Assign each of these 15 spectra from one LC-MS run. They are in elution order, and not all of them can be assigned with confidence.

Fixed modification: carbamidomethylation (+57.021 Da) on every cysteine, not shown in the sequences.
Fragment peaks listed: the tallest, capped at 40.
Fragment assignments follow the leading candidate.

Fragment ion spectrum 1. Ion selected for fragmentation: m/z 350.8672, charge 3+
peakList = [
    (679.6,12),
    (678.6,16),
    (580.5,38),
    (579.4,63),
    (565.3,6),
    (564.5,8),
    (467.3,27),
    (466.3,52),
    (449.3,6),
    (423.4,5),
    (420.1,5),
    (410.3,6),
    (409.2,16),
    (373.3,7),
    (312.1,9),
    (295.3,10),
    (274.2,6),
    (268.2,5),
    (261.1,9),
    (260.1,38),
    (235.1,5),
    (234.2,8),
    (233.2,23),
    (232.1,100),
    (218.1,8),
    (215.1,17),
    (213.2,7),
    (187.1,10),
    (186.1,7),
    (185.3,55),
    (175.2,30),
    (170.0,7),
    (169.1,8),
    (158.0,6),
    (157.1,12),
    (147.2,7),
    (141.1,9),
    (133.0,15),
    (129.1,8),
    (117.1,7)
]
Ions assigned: [(175.2, "y1 +R"), (312.1, "y2 +H"), (409.2, "y3 +P"), (466.3, "y4 +G"), (579.4, "y5 +L"), (678.6, "y6 +V"), (420.1, "y7^2 +C"), (213.2, "b2 +LV"), (373.3, "b3 +C"), (295.3, "y2-17"), (449.3, "y4-17"), (185.3, "a2"), (410.3, "y3+i")]
Leading candidate: LVCVLGPHR (0.99)
Modified residues: only the fixed ones | Error: -0.6 ppm | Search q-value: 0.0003 | Precursor neutral mass: 1049.580 Da | Order not shown by the fragments: L1-V2

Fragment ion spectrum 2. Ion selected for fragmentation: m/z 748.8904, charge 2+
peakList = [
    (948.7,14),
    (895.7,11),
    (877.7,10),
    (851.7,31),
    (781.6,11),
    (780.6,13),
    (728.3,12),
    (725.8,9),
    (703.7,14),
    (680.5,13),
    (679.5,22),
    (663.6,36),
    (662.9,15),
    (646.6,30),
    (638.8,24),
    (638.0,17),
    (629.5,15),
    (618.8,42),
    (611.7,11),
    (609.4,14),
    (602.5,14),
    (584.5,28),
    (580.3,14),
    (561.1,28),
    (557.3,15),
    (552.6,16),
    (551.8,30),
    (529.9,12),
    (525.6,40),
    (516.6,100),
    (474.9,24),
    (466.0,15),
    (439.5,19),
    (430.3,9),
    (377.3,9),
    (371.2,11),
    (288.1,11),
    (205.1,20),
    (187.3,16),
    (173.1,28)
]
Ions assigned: [(205.1, "y2 +DA"), (377.3, "y4 +TA"), (646.6, "y7 +PTA"), (662.9, "y14^2"), (173.1, "b2 +AT"), (584.5, "b6"), (780.6, "b8 +PV"), (851.7, "b9 +A"), (948.7, "b10 +P"), (525.6, "b11^2 +T"), (561.1, "b12^2 +A"), (611.7, "b13^2 +T"), (187.3, "y2-18"), (430.3, "y5-18"), (516.6, "b11-18^2")]
Leading candidate: ATPSARPVAPTATADA (0.99)
Modified residues: none | Error: +2.1 ppm | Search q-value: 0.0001 | Precursor neutral mass: 1495.766 Da | Order not shown by the fragments: A1-T2, P3-R6, P7-V8, D15-A16

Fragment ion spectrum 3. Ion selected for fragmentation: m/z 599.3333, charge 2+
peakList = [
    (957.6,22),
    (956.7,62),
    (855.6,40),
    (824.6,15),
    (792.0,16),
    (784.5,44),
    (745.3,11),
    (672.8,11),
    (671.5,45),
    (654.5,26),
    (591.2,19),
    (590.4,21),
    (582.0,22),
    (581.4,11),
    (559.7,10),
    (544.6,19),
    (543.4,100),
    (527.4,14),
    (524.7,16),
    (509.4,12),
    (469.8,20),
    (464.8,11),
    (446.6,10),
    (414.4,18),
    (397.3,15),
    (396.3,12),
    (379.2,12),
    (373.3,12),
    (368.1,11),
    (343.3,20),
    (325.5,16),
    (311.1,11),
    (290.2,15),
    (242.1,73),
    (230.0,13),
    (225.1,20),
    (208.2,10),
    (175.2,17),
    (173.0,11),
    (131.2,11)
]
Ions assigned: [(175.2, "y1 +R"), (290.2, "y2 +D"), (543.4, "y5 +PGV"), (671.5, "y6 +Q"), (784.5, "y7 +L"), (855.6, "y8 +A"), (956.7, "y9 +T"), (242.1, "b2 +LQ"), (343.3, "b3 +T"), (414.4, "b4 +A"), (527.4, "b5 +L"), (225.1, "b2-17"), (396.3, "b4-18"), (397.3, "b4-17"), (509.4, "b5-18"), (590.4, "prec-18^2"), (957.6, "y9+i")]
Leading candidate: LQTALQPGVDR (0.99)
Modified residues: none | Error: +0.6 ppm | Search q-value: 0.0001 | Precursor neutral mass: 1196.652 Da | Order not shown by the fragments: L1-Q2, P7-V9

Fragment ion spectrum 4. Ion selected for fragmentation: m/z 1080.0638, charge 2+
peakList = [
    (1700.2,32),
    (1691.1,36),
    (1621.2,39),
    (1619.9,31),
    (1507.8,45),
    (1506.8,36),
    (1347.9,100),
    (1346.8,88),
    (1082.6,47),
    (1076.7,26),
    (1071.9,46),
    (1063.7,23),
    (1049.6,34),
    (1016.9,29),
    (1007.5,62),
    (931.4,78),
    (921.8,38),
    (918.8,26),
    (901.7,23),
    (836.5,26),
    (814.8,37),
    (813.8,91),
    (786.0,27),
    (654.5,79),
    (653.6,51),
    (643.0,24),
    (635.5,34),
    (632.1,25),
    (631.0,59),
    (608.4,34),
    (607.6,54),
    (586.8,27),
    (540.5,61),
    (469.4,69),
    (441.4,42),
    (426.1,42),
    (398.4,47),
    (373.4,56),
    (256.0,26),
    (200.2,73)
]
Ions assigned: [(373.4, "y3 +PEK"), (607.6, "y5 +FS"), (1049.6, "y9"), (1346.8, "y12 +PAE"), (1506.8, "y13 +C"), (1619.9, "y14 +L"), (1691.1, "y15 +A"), (931.4, "y17^2 +VA"), (200.2, "b2 +AK"), (398.4, "b4 +VV"), (469.4, "b5 +A"), (540.5, "b6 +A"), (653.6, "b7 +L"), (813.8, "b8 +C"), (1700.2, "b16"), (635.5, "b7-18"), (814.8, "b8+i")]
Leading candidate: AKVVAALCPAEGEQKFSPEK (0.99)
Modified residues: only the fixed ones | Error: +1.8 ppm | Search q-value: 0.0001 | Source protein: Polyribonucleotide nucleotidyltransferase (pnp, A9W8P8) | Precursor neutral mass: 2158.113 Da | Order not shown by the fragments: A1-K2, P9-E11, G12-K15, P18-K20

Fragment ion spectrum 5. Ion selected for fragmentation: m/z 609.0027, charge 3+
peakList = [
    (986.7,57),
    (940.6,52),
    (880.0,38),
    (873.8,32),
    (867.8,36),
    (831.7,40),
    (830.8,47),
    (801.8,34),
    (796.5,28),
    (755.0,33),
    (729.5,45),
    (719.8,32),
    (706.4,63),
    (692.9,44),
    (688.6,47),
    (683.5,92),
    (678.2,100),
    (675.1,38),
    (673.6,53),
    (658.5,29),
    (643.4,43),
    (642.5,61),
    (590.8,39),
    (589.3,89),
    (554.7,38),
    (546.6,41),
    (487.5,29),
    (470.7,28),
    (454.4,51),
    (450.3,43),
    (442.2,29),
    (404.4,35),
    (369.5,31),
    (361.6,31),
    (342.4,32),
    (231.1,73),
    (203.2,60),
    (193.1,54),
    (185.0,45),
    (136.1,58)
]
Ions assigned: [(642.5, "y6"), (729.5, "y7 +S"), (830.8, "y8 +T"), (683.5, "b6"), (342.4, "b6^2"), (796.5, "b7 +L"), (706.4, "b14^2"), (546.6, "b16^3 +PE"), (442.2, "y9-18^2")]
Leading candidate: VREIGQLAGATSARPEVA (0.90)
Modified residues: none | Error: +0.5 ppm | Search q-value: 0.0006 | Source protein: Protein-tyrosine phosphatase, low molecular weight (Mchl_1047, B7KNK6) | Precursor neutral mass: 1823.986 Da | Order not shown by the fragments: V1-Q6, A8-A10, A13-R14, P15-E16, V17-A18

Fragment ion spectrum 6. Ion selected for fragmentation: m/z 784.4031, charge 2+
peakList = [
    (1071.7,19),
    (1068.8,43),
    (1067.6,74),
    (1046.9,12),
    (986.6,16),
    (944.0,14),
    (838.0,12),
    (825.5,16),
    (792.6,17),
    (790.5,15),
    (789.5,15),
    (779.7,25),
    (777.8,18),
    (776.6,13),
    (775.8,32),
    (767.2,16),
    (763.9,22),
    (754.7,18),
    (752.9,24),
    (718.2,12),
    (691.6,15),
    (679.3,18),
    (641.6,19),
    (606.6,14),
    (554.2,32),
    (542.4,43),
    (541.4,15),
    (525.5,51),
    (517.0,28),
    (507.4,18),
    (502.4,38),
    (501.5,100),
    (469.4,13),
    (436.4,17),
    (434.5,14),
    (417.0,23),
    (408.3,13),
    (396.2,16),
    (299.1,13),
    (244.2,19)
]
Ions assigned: [(501.5, "y5"), (779.7, "y7 +YD"), (525.5, "y10^2 +GGR"), (554.2, "y11^2 +G"), (789.5, "b9"), (1067.6, "b11 +YD"), (775.8, "prec-18^2"), (502.4, "y5+i")]
Leading candidate: FGSVAGGGRYDGLVGR (0.90)
Modified residues: none | Error: +0.9 ppm | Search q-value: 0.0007 | Source protein: Histidine--tRNA ligase (hisS, A0AAX3WJ73) | Precursor neutral mass: 1566.792 Da | Order not shown by the fragments: F1-A5, G7-R9, Y10-D11, G12-R16

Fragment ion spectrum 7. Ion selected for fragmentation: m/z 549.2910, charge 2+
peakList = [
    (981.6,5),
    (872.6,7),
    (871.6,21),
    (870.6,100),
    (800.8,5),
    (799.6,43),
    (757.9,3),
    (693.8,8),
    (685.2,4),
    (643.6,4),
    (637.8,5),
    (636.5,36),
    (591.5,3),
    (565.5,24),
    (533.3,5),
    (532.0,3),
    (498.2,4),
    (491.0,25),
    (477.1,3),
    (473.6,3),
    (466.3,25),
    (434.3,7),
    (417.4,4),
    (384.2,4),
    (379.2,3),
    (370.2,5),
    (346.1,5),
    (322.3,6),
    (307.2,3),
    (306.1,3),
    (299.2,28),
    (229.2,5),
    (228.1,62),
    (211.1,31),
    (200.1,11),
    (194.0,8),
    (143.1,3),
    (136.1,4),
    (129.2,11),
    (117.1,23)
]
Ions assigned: [(379.2, "y3 +FGR"), (466.3, "y4 +S"), (565.5, "y5 +V"), (636.5, "y6 +A"), (799.6, "y7 +Y"), (870.6, "y8 +A"), (228.1, "b2 +VQ"), (299.2, "b3 +A"), (533.3, "b5 +YA"), (981.6, "y9-17"), (491.0, "y9-18^2"), (211.1, "b2-17"), (200.1, "a2"), (434.3, "a4"), (136.1, "imm(Y)"), (871.6, "y8+i")]
Leading candidate: VQAYAVSFGR (0.99)
Modified residues: none | Error: +0.8 ppm | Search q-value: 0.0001 | Precursor neutral mass: 1096.567 Da | Order not shown by the fragments: V1-Q2, F8-R10

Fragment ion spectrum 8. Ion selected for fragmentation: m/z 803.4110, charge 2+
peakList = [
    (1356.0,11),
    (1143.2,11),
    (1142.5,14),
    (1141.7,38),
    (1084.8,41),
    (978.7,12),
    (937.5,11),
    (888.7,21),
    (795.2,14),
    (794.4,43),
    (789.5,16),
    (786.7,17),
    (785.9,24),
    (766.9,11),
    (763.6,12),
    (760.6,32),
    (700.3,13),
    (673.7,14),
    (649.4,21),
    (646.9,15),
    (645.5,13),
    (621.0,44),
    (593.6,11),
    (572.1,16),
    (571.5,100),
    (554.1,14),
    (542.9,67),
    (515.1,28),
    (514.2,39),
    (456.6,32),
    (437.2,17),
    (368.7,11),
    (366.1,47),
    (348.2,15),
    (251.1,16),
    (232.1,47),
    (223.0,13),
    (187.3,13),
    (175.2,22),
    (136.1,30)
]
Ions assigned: [(175.2, "y1 +R"), (789.5, "y6"), (888.7, "y7 +V"), (1084.8, "y9 +PV"), (542.9, "y9^2"), (1141.7, "y10 +G"), (571.5, "y10^2"), (621.0, "y11^2 +V"), (251.1, "b2 +YS"), (366.1, "b3 +D"), (348.2, "b3-18"), (223.0, "a2"), (437.2, "a4"), (794.4, "prec-18^2"), (1142.5, "y10+i")]
Leading candidate: YSDVGPVVEDELKR (0.99)
Modified residues: none | Error: +1.8 ppm | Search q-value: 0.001 | Precursor neutral mass: 1604.807 Da | Order not shown by the fragments: Y1-S2, P6-V7, E9-K13

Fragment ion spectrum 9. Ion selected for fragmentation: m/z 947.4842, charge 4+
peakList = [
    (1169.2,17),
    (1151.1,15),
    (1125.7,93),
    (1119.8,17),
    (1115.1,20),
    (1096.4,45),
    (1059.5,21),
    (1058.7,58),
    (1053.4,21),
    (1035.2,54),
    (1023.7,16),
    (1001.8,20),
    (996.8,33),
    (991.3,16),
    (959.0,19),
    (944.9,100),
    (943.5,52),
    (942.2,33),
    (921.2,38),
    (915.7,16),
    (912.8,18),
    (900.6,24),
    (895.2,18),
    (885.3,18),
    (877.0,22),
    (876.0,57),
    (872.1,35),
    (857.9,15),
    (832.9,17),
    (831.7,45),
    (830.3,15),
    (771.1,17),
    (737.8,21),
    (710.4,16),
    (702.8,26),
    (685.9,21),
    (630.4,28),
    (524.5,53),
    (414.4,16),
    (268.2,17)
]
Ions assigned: [(915.7, "y8"), (831.7, "y15^2"), (944.9, "y17^2 +PE"), (630.4, "y17^3"), (1001.8, "y18^2 +N"), (921.2, "y25^3"), (959.0, "y26^3 +N"), (996.8, "y27^3 +L"), (1035.2, "y28^3 +D"), (1058.7, "y29^3 +A"), (1096.4, "y30^3 +L"), (1125.7, "y31^3 +S"), (414.4, "b4"), (268.2, "b3-18")]
Leading candidate: ATLQSLADLNRANTQTSNPENEAPVHVQKLDAQGR (0.90)
Modified residues: none | Error: +0.8 ppm | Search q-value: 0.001 | Source protein: Small ribosomal subunit protein uS9 (rpsI, A9W606) | Precursor neutral mass: 3785.908 Da | Order not shown by the fragments: A1-Q4, R11-S17, P19-E20, N21-V27, Q28-R35

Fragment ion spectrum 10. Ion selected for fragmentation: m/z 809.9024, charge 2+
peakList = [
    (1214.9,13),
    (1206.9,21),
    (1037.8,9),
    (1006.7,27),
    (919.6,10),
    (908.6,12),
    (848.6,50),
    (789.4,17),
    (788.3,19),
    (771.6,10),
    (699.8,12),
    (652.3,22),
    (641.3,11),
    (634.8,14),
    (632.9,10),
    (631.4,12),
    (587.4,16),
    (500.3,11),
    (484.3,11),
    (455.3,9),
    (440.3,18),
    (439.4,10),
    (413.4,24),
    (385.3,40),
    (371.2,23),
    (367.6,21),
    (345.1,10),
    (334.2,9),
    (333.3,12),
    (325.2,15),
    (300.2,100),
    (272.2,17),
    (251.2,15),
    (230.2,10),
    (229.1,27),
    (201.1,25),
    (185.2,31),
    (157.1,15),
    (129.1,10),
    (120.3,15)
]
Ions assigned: [(333.3, "y3 +DAK"), (652.3, "y6 +DGF"), (848.6, "y8 +PV"), (919.6, "y9 +A"), (1006.7, "y10 +S"), (1206.9, "y12 +AE"), (185.2, "b2 +AL"), (300.2, "b3 +D"), (413.4, "b4 +I"), (484.3, "b5 +A"), (771.6, "b8 +ESA"), (157.1, "a2"), (272.2, "a3"), (385.3, "a4"), (120.3, "imm(F)")]
Leading candidate: ALDIAESAPVDGFDAK (0.99)
Modified residues: none | Error: +1.0 ppm | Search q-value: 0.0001 | Source protein: Malate dehydrogenase (mdh, A9W386) | Precursor neutral mass: 1617.790 Da | Order not shown by the fragments: A1-L2, P9-V10, D11-F13, D14-K16

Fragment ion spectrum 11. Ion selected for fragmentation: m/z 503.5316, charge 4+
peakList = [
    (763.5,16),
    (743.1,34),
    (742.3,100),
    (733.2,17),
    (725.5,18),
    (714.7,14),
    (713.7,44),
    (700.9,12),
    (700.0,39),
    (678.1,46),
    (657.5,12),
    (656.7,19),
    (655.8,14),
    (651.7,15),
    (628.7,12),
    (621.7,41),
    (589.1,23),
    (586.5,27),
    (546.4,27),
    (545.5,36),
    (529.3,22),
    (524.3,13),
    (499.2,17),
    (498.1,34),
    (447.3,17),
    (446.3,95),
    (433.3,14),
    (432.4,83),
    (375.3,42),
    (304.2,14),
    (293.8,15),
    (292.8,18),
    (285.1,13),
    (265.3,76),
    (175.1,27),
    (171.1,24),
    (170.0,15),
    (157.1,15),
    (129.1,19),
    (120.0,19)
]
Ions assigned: [(175.1, "y1 +R"), (375.3, "y3 +LS"), (432.4, "y4 +G"), (529.3, "y5 +P"), (265.3, "y5^2"), (586.5, "y6 +G"), (657.5, "y7 +A"), (628.7, "y12^2"), (621.7, "b12^2"), (678.1, "b13^2 +L"), (713.7, "b14^2 +A"), (742.3, "b15^2 +G"), (157.1, "y1-18"), (733.2, "b15-18^2"), (433.3, "y4+i")]
Leading candidate: GGLRDLSGTLRDLAGPGLSR (0.99)
Modified residues: none | Error: +0.1 ppm | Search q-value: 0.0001 | Precursor neutral mass: 2010.097 Da | Order not shown by the fragments: G1-G8, T9-D12, L18-S19

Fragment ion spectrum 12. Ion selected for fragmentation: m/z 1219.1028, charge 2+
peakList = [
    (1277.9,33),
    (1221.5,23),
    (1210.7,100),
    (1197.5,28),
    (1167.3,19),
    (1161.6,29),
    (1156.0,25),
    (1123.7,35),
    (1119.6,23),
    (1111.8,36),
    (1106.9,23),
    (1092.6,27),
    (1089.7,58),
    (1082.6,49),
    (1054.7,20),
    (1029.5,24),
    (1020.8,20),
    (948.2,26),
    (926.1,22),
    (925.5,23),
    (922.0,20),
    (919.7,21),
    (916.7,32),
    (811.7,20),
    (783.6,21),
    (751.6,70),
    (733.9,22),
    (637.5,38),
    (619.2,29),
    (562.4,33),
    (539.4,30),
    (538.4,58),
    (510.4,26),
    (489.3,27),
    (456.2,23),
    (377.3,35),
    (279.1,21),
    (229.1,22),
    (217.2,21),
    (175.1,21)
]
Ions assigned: [(175.1, "y1 +R"), (377.3, "y3 +TT"), (1054.7, "y22^2"), (217.2, "b2 +TD"), (538.4, "b5 +LAH"), (637.5, "b6 +V"), (751.6, "b7 +N"), (919.7, "b9 +PA"), (1161.6, "b11 +EI"), (510.4, "a5")]
Leading candidate: TDLAHVNPAEIGGTVLGGGEGDTTR (0.90)
Modified residues: none | Error: +1.2 ppm | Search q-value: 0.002 | Precursor neutral mass: 2436.191 Da | Order not shown by the fragments: T1-D2, A4-H5, P8-A9, E10-I11, G12-D22

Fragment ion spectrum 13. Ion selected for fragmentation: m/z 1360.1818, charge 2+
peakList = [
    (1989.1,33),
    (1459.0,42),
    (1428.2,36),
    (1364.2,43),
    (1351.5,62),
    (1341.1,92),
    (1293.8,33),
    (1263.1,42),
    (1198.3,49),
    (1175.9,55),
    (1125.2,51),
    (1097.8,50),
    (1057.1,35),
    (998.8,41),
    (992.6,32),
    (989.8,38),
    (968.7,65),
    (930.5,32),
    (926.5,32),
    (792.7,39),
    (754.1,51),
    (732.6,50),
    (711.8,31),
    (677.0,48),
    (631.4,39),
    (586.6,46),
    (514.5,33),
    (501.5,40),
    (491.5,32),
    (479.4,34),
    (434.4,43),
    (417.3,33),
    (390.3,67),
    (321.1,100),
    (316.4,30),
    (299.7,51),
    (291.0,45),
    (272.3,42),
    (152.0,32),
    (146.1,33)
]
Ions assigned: [(631.4, "y5"), (732.6, "y6 +T"), (1459.0, "y13"), (1125.2, "y20^2"), (1351.5, "prec-18^2")]
Leading candidate: AQVGDVYNAEDVEKTLVGVTNEVNR (0.60)
Precursor neutral mass: 2718.349 Da

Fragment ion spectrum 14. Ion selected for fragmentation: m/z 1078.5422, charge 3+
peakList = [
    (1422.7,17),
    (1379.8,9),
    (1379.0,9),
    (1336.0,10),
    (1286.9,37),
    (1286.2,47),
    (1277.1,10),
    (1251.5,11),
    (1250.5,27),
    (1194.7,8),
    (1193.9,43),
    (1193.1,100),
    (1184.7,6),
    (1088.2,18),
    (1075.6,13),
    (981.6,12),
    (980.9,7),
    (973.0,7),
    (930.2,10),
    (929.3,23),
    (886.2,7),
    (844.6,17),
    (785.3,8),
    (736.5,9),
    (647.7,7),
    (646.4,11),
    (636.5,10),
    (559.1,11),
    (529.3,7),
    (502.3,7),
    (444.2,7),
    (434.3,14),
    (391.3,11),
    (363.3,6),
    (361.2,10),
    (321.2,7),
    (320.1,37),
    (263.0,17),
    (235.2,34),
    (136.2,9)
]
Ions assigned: [(434.3, "y3 +WTK"), (980.9, "y18^2"), (1193.1, "y22^2"), (1250.5, "y23^2 +D"), (1379.0, "y26^2 +SVA"), (1422.7, "y27^2 +S"), (263.0, "b2 +VY"), (320.1, "b3 +G"), (391.3, "b4 +A"), (1286.9, "b26^2"), (646.4, "b7-18"), (235.2, "a2"), (363.3, "a4"), (136.2, "imm(Y)")]
Leading candidate: VYGASSVADPLTLCLPAGSSVGRDTPLDWTK (0.90)
Modified residues: only the fixed ones | Error: -0.8 ppm | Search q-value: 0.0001 | Precursor neutral mass: 3232.605 Da | Order not shown by the fragments: V1-Y2, S6-A8, P10-L13, C14-P26, L27-D28, W29-K31

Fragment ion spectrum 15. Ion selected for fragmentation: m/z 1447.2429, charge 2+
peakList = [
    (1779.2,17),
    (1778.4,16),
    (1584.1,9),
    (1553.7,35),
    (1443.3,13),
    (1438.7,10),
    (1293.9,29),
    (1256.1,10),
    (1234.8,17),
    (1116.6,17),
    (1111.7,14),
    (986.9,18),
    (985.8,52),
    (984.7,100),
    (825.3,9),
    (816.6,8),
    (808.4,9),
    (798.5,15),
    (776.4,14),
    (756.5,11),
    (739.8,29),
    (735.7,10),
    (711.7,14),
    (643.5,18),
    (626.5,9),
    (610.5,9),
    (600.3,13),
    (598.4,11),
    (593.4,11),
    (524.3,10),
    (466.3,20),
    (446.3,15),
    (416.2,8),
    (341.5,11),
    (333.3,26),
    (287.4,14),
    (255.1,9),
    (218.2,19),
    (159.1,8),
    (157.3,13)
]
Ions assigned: [(218.2, "y2 +AK"), (333.3, "y3 +D"), (446.3, "y4 +I"), (816.6, "y7 +EQI"), (984.7, "y9 +PA"), (1293.9, "y12 +PLV"), (416.2, "b4"), (643.5, "b6 +NL"), (756.5, "b7 +L"), (1116.6, "b10 +CSI"), (798.5, "y7-18"), (626.5, "b6-17"), (159.1, "imm(W)"), (985.8, "y9+i")]
Leading candidate: GGWDNLLCSIPGGSSVPLVPAEQIIDAK (0.90)
Modified residues: only the fixed ones | Error: +0.7 ppm | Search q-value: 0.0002 | Source protein: NADH-quinone oxidoreductase subunit F (nuoF, A0AAX3WMA2) | Precursor neutral mass: 2892.471 Da | Order not shown by the fragments: G1-D4, N5-L6, C8-I10, P11-V16, P17-V19, P20-A21, E22-I24, A27-K28

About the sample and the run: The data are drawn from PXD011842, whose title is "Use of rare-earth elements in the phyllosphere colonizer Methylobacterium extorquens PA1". The sample was taken from Methylorubrum extorquens PA1. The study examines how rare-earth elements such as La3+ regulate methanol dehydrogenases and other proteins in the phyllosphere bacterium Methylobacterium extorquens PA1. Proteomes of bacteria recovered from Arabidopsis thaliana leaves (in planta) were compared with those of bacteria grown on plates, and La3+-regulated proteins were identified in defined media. The sample: strain: PA1; material: bacterial cells. Digestion was done with trypsin. Instrument and fragmentation method: Orbitrap Fusion, HCD. Fragment m/z values are accurate only to about 0.5.